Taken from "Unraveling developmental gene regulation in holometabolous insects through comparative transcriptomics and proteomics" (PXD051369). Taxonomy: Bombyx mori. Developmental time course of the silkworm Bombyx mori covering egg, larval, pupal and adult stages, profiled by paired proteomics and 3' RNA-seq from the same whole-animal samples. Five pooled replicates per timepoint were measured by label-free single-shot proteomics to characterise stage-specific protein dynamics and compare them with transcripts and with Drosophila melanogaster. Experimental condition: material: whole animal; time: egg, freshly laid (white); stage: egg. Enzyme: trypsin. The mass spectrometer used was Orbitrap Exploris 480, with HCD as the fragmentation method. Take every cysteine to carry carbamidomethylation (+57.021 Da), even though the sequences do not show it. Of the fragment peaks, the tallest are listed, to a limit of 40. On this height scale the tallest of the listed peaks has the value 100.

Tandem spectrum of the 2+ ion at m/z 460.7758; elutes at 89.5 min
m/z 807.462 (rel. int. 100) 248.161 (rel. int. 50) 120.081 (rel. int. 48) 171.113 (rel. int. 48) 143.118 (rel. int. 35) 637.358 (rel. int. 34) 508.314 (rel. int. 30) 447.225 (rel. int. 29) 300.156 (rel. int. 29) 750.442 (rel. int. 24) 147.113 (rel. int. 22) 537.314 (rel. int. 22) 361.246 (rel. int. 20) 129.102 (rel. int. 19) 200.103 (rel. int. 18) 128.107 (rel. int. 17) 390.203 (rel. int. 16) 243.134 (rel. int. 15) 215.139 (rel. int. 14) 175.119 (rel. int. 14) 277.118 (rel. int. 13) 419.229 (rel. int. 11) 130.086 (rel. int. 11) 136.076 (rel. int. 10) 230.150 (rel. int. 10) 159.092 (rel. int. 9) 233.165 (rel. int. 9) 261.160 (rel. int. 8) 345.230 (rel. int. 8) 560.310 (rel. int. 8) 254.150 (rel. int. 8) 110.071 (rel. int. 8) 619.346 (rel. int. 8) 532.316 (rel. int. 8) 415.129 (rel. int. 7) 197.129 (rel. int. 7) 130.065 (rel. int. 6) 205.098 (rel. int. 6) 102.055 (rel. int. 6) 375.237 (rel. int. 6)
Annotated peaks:
147.113 y1 +K
248.161 y2 +T
361.246 y3 +I
508.314 y4 +F
637.358 y5 +E
750.442 y6 +L
807.462 y7 +G
171.113 b2 +LG
560.310 b5 +LEF
129.102 y1-H2O
130.086 y1-NH3
230.150 y2-H2O
619.346 y5-H2O
143.118 a2
532.316 a5
197.129 int. IT-H2O
215.139 int. IT
233.165 int. FI-CO
243.134 int. LE
261.160 int. FI
277.118 int. EF
300.156 int. GLE
390.203 int. LEF
447.225 int. GLEF
102.055 Imm-E
120.081 Imm-F
Potential peptides:
- LGLEFITK, probability 99%
Mods: none; Monoisotopic mass: 919.5379 Da; Precursor error: -0.9 ppm; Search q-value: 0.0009; Organism: Bombyx mori